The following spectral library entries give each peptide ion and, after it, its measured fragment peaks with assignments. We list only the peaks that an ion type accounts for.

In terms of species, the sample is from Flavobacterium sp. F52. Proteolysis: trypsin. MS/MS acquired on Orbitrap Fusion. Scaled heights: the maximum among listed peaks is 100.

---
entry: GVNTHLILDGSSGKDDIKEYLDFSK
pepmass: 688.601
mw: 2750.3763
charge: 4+
m_z: [271.140,381.215,509.248,515.260,571.810,596.954,609.328,622.328,649.576,660.671,684.343,684.590,684.845,735.411,747.892,748.389,772.384,779.385,779.891,805.390,822.910,861.937,865.769,883.435,894.928,901.429,952.441,963.513,1009.002]
y: [15.4,19.8,12.3,18.4,50.8,34.8,22.5,50.6,26.7,13.9,29.5,38.1,50.9,90.1,13.6,14.6,31.1,16.5,20.8,100.0,26.9,19.0,14.2,33.2,49.0,46.9,37.2,14.4,14.1]
ann: ["b3","y3","b5","y8++","y9++","y16+++","y5","b6","y23++++","b19+++","precursor-NH3++++","precursor-NH3++++ 13C","precursor-NH3++++ 13C2","b7","b15++","y20+++","y6","y13++","y13++ 13C","b16++","y14++","b17++","y23+++","y7-H2O","y16++","y7","y17++","b9","y18++"]
P(correct): 0.99